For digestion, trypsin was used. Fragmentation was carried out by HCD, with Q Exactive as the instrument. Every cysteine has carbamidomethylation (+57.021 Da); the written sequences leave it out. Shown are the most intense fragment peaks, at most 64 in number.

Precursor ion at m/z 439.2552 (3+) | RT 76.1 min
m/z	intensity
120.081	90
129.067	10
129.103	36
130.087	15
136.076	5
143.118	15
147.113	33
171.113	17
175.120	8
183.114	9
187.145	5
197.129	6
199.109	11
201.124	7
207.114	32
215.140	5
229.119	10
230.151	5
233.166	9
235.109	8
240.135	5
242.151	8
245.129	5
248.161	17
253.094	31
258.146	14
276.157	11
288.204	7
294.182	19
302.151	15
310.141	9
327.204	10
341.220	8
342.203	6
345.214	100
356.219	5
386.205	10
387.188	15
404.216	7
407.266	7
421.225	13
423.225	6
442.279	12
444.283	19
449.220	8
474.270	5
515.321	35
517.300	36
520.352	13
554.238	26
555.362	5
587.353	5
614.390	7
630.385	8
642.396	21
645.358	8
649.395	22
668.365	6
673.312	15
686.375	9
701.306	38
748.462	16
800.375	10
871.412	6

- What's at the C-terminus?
  Lysine, i.e. K.

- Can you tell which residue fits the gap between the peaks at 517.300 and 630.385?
  Peak-to-peak difference 113.085; matches leucine or isoleucine (L/I), residue mass 113.084.

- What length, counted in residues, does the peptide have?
  It contains 11 residues.

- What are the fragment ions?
  y1-18: 129.103
y1-17: 130.087
y1: 147.113
y2-18: 258.146
y2: 276.157
y3-18: 386.205
y3-17: 387.188
y3: 404.216
y4: 517.300
y5: 630.385
b6-18: 668.365
b6: 686.375

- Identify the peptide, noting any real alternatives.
  VKTLDEILQEK
Estimated probability: 99%